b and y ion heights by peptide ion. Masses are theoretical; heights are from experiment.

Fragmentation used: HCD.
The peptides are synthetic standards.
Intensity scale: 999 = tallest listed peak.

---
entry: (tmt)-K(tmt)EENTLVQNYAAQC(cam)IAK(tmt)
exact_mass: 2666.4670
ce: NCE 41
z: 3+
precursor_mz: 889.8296
ions:
  294.218: 10  # b1(2+)
  358.739: 50  # b2(2+)
  376.276: 450  # y1
  423.260: 110  # b3(2+)
  447.313: 599  # y2
  480.282: 370  # b4(2+)
  530.806: 999  # b5(2+)
  560.397: 220  # y3
  587.348: 789  # b6(2+)
  587.428: 60  # b1
  636.882: 430  # b7(2+)
  700.911: 250  # b8(2+)
  716.471: 50  # b2
  720.428: 260  # y4
  757.933: 180  # b9(2+)
  839.464: 30  # b10(2+)
  845.513: 60  # b3
  848.486: 110  # y5
  874.983: 20  # b11(2+)
  919.523: 130  # y6
  959.556: 100  # b4
  990.560: 100  # y7
  1060.604: 100  # b5
  1153.624: 20  # y8
  1173.688: 100  # b6
  1267.667: 20  # y9
  1272.756: 70  # b7
  1400.815: 20  # b8
  1514.858: 10  # b9

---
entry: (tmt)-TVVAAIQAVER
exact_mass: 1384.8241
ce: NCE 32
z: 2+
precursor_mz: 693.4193
ions:
  175.119: 679  # y1
  304.162: 40  # y2
  331.218: 549  # b1
  403.230: 80  # y3
  430.286: 529  # b2
  474.267: 70  # y4
  529.355: 450  # b3
  600.392: 350  # b4
  602.326: 80  # y5
  671.429: 999  # b5
  715.410: 170  # y6
  784.513: 440  # b6
  786.447: 250  # y7
  857.484: 549  # y8
  912.572: 240  # b7
  956.552: 589  # y9
  983.609: 240  # b8
  1055.621: 470  # y10
  1082.677: 120  # b9
  1211.720: 210  # b10

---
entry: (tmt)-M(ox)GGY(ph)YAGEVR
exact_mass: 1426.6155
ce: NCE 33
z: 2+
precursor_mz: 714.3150
ions:
  175.119: 490  # y1
  274.187: 999  # y2
  377.206: 190  # b1
  403.230: 60  # y3
  434.227: 30  # b2
  460.251: 110  # y4
  491.249: 10  # b3
  531.289: 40  # y5
  694.352: 40  # y6
  734.278: 40  # b4
  897.342: 50  # b5
  937.382: 10  # y7
  968.379: 60  # b6
  994.403: 40  # y8
  1025.400: 40  # b7
  1051.424: 220  # y9
  1154.443: 150  # b8
  1253.511: 60  # b9

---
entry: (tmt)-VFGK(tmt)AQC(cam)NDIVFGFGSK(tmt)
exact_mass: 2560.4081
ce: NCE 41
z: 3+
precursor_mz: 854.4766
ions:
  329.239: 220  # b1
  376.276: 170  # y1
  445.797: 60  # b4(2+)
  463.308: 120  # y2
  476.307: 70  # b2
  481.315: 30  # b5(2+)
  520.329: 270  # y3
  533.328: 30  # b3
  545.345: 80  # b6(2+)
  625.360: 40  # b7(2+)
  667.398: 120  # y4
  682.381: 90  # b8(2+)
  724.419: 270  # y5
  739.895: 999  # b9(2+)
  796.437: 90  # b10(2+)
  845.971: 50  # b11(2+)
  871.488: 240  # y6
  890.586: 50  # b4
  948.016: 10  # b13(2+)
  961.624: 20  # b5
  970.556: 90  # y7
  1083.640: 30  # y8